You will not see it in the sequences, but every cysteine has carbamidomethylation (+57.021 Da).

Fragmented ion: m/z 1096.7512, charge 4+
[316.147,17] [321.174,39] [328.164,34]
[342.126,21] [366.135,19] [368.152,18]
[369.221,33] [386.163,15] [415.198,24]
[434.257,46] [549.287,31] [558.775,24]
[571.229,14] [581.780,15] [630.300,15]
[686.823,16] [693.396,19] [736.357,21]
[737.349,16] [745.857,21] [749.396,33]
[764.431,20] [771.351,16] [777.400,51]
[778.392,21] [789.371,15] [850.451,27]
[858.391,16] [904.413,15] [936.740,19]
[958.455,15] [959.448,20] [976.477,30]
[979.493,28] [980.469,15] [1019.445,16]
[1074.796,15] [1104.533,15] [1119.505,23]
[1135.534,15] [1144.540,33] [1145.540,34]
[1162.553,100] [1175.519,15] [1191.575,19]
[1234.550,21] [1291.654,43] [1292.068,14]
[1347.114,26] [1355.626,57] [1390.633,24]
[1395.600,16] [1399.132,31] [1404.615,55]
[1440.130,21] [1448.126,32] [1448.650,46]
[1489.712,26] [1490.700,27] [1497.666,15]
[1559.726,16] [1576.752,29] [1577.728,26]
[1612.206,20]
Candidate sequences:
- EQQPHKDLWPMVSPEDTQSLSFSEES[+79.9663]PSKETSLDISSK 65%
- EQQPHKDLWPMVSPEDTQSLSFS[+79.9663]EESPSKETSLDISSK 15%
- EQQPHKDLWPMVSPEDTQSLS[+79.9663]FSEESPSKETSLDISSK 15%
Neutral mass: 4382.976 Da
Matched peaks (best match): 321.174 is y(3); 434.257 is y(4); 549.287 is y(5); 749.396 is y(7); 850.451 is y(8); 979.493 is y(9); 1291.654 is y(12); 1019.445 is y(18) 2+; 1119.505 is y(20) 2+; 789.371 is y(21) 3+; 904.413 is y(24) 3+; 1404.615 is y(25) 2+; 936.740 is y(25) 3+; 1448.126 is y(26) 2+; 1497.666 is y(27) 2+; 1074.796 is y(29) 3+; 386.163 is b(3); 976.477 is b(8); 1162.553 is b(9); 581.780 is b(9) 2+; 630.300 is b(10) 2+; 1390.633 is b(11); 1489.712 is b(12); 1576.752 is b(13); 959.448 is b(16) 2+; 1399.132 is b(24) 2+; 1355.626 is y(25)-H3PO4 2+; 1395.600 is y(25)-H2O 2+; 1448.650 is y(27)-H3PO4 2+; 368.152 is b(3)-H2O; 958.455 is b(8)-H2O; 1144.540 is b(9)-H2O; 1145.540 is b(9)-NH3; 686.823 is b(11)-H2O 2+; 736.357 is b(12)-H2O 2+; 1559.726 is b(13)-NH3; 316.147 is SLD internal; 328.164 is PMV internal; 342.126 is PED internal; 415.198 is DLW internal; 571.229 is PEDTQ internal; 777.400 is PHKDLW internal

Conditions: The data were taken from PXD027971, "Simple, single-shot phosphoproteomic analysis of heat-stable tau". Species in the dataset: Macaca mulatta and Rattus norvegicus. Proteolysis: trypsin. Spectra were acquired on Q Exactive.